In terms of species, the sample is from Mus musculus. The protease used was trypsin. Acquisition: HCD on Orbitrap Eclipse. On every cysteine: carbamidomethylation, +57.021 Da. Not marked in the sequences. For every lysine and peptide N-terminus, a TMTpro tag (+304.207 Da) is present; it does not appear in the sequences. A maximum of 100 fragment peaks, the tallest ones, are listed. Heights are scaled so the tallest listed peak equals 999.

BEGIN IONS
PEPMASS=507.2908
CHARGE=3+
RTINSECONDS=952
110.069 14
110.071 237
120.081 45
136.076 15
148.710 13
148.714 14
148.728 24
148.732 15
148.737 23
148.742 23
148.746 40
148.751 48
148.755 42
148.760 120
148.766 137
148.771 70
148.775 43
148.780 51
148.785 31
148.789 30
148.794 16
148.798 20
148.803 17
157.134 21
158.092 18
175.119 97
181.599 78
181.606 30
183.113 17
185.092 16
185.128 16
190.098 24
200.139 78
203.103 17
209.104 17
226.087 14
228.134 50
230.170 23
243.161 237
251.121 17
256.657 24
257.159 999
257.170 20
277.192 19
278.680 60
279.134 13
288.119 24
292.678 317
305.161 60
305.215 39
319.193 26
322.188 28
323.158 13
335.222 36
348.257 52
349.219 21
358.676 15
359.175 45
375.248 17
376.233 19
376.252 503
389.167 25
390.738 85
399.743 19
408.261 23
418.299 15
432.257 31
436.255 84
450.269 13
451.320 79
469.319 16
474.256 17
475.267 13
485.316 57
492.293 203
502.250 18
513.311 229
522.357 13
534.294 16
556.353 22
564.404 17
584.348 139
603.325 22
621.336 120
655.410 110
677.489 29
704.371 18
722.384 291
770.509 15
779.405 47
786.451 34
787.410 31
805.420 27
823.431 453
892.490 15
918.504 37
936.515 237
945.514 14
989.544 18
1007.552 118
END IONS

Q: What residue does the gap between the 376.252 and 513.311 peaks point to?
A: The residue matching the gap of 137.059 is histidine (H), residue mass 137.059.

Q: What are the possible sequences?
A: AHALTTEGIFR
Posterior probability: 99%

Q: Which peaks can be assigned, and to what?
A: 110.07 imm H; 120.08 imm F; 157.13 internal AL-28; 158.09 y1-17; 175.12 y1; 185.09 internal TT-18; 185.13 internal AL; 203.10 internal TT; 209.10 internal HA; 257.16 b2(2+); 288.12 internal TEG; 292.68 b3(2+); 305.16 y2-17; 305.22 cleaved tag; 322.19 y2; 348.26 a1; 349.22 b4(2+); 376.25 b1; 389.17 internal TTEG; 390.74 b5-18(2+); 399.74 b5(2+); 450.27 b6(2+); 475.27 y4-17; 485.32 a2; 492.29 y4; 513.31 b2; 534.29 b8-18(2+); 556.35 a3; 584.35 b3; 603.33 y5-18; 621.34 y5; 704.37 y6-18; 722.38 y6; 805.42 y7-18; 823.43 y7; 918.50 y8-18; 936.52 y8; 989.54 y9-18; 1007.55 y9

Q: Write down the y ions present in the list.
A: y1, y2, y4, y5, y6, y7, y8 and y9.